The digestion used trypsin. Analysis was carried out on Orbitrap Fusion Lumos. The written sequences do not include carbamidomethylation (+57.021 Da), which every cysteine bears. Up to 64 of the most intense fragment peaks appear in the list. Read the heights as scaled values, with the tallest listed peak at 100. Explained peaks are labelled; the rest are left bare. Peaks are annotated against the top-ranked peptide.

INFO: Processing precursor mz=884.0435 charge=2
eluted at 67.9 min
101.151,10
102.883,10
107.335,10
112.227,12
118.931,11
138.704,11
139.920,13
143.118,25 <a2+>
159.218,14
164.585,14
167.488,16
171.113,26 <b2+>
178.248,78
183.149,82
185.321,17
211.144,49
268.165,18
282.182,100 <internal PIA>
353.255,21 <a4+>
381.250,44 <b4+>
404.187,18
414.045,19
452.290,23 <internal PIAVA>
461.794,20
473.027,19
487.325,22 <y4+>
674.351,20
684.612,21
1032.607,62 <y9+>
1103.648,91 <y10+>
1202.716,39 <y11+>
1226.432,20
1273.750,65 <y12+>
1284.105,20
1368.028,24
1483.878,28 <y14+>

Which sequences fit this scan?
- GLLPIAVAGFDILQLVK [99%]